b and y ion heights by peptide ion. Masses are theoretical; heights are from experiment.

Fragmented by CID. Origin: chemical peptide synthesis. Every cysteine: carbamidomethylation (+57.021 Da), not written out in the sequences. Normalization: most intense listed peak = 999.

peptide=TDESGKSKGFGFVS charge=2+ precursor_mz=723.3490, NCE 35
205.1183,19 y2
217.0819,174 b2
346.1245,138 b3
352.1867,35 y3
353.1561,9 b7++
371.2001,19 y7++
409.2082,62 y4
417.2036,9 b8++
433.1565,85 b4
490.1780,75 b5
507.2744,35 y10++
519.2485,47 b10++
547.7593,20 b11++
550.7904,152 y11++
556.2766,15 y5
613.2980,142 y6
615.3117,884 y12++
618.2729,331 b6
621.2935,265 b12++
670.8277,999 b13++
672.8251,91 y13++
705.3050,541 b7
741.3930,119 y7
828.4250,391 y8
833.4000,223 b8
890.4214,111 b9
956.5200,99 y9
1013.5414,180 y10
1037.4899,264 b10
1094.5112,72 b11
1100.5735,170 y11
1229.6161,57 y12
1241.5797,128 b12

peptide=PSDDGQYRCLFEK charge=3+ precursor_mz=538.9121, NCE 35
185.0921,43 b2
212.1155,3 y3++
276.1554,27 y2
300.1190,35 b3
348.6729,6 y5++
415.1460,115 b4
423.2238,39 y3
426.7234,15 y6++
460.1989,29 b8++
472.1674,33 b5
508.2551,60 y7++
572.2844,20 y8++
596.7562,43 b10++
600.7952,442 y9++
658.3086,243 y10++
670.2904,54 b11++
696.3385,23 y5
715.8221,513 y11++
734.8117,153 b12++
759.3381,999 y12++
763.2893,4 b7
852.4396,3 y6
919.3904,7 b8
1015.5030,3 y7
1079.4211,1 b9
1192.5051,2 b10

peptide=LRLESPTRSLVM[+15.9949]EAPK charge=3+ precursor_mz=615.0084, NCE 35
192.1419,1 b3++
244.1656,165 y2
270.1924,22 b2
296.1440,3 y5++
300.1792,5 b5++
315.2027,84 y3
345.6782,4 y6++
348.7056,7 b6++
383.2765,11 b3
399.2294,4 b7++
402.2202,2 y7++
444.2453,25 y4
445.7362,11 y8++
477.2800,60 b8++
512.3191,150 b4
523.7868,10 y9++
574.3106,24 y10++
577.3380,51 b10++
591.2807,29 y5
599.3511,42 b5
622.8370,14 y11++
626.8723,111 b11++
666.3530,169 y12++
690.3491,38 y6
696.4039,14 b6
700.3900,114 b12++
730.8743,23 y13++
764.9113,661 b13++
787.4163,171 y14++
797.4516,40 b7
800.4298,999 b14++
803.4332,23 y7
848.9562,25 b15++
865.4669,5 y15++
890.4652,22 y8
953.5527,13 b8
1040.5847,1 b9
1046.5663,2 y9
1147.6140,1 y10
1153.6688,1 b10
1252.7372,1 b11
1331.6987,4 y12

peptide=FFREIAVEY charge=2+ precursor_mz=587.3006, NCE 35
182.0812,105 y1
295.1441,15 b2
311.1237,226 y2
347.1896,1 b5++
382.7081,5 b6++
410.1922,66 y3
432.2423,36 b7++
440.2322,21 y7++
451.2452,21 b3
481.2293,89 y4
496.7636,685 b8++
513.7664,12 y8++
580.2878,24 b4
594.3134,1 y5
693.3719,172 b5
723.3560,10 y6
764.4090,198 b6
863.4774,999 b7
879.4570,96 y7
992.5200,458 b8
1026.5255,3 y8

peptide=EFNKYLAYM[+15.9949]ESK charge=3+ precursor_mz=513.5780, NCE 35
147.1128,10 y1
182.0974,2 y3++
234.1448,83 y2
255.6151,8 y4++
260.1317,7 b4++
277.1183,48 b2
337.1467,411 y5++
341.6634,11 b5++
363.1874,61 y3
372.6653,440 y6++
391.1612,6 b3
398.2054,63 b6++
429.2073,78 y7++
433.7240,77 b7++
510.2228,10 y4
510.7390,1 y8++
519.2562,5 b4
574.7864,60 y9++
588.7733,8 b9++
631.8079,88 y10++
653.2946,32 b10++
673.2861,849 y5
682.3195,16 b5
696.8107,21 b11++
705.3421,21 y11++
744.3232,999 y6
795.4036,27 b6
857.4073,29 y7
866.4407,21 b7
1020.4706,1 y8
1029.5040,1 b8
1262.6085,1 y10

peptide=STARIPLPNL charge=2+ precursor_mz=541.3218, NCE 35
189.0870,8 b2
246.1448,24 y2
260.1241,2 b3
343.1976,816 y3
370.2267,3 b7++
411.7634,1 y7++
416.2252,23 b4
418.7531,92 b8++
447.2820,13 y8++
456.2816,19 y4
475.7745,212 b9++
497.8058,8 y9++
529.3093,279 b5
553.3344,190 y5
626.3621,22 b6
666.4185,20 y6
739.4461,999 b7
822.5196,15 y7
836.4988,7 b8
893.5567,41 y8
950.5418,9 b9
994.6044,1 y9

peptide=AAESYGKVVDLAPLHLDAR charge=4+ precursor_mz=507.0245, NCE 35
143.0815,10 b2
175.1190,13 y1
181.0951,1 y3++
204.4468,5 y5+++
242.1415,3 y6+++
246.1561,467 y2
272.1241,123 b3
274.4925,28 y7+++
298.1715,13 y8+++
306.1666,42 y5++
335.8662,74 y9+++
354.1716,15 b7++
359.1561,115 b4
361.1830,27 y3
374.2085,133 y10+++
403.7058,87 b8++
411.2350,999 y7++
440.2541,131 y12+++
446.7536,751 y8++
453.2400,481 b9++
474.2671,62 y4
482.9524,80 y13+++
503.2956,1 y9++
510.7535,8 b10++
517.9437,19 b15+++
522.2195,91 b5
555.6384,16 b16+++
567.2955,121 b11++
593.9807,71 b17+++
602.8140,269 b12++
610.3433,182 y11++
611.3260,311 y5
617.6597,34 b18+++
651.3405,10 b13++
659.8775,172 y12++
707.3359,89 b7
723.9250,9 y13++
724.4100,15 y6
752.4357,17 y14++
776.4119,5 b15++
806.4043,393 b8
821.4628,81 y7
833.9674,3 y15++
877.4834,15 y16++
892.4999,4 y8
905.4727,57 b9
925.9860,1 b18++
977.5233,1 y18++
1005.5840,2 y9
1020.4996,30 b10
1133.5837,3 b11
1204.6208,1 b12
1219.6793,1 y11

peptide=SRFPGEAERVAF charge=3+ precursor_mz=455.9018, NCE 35
166.0863,226 y1
196.1080,1 b3++
237.1234,78 y2
244.1404,12 b2
273.1452,21 b5++
311.1714,12 y5++
336.1918,23 y3
337.6665,141 b6++
346.6899,123 y6++
373.1850,183 b7++
391.2088,48 b3
411.2112,13 y7++
437.7063,169 b8++
488.2484,11 y9++
488.2616,11 b4
492.2929,46 y4
515.7569,97 b9++
545.2831,31 b5
561.7825,8 y10++
565.2911,254 b10++
600.8096,999 b11++
621.3355,112 y5
674.3256,73 b6
692.3726,92 y6
745.3628,32 b7
821.4152,4 y7
878.4366,2 y8
975.4894,1 y9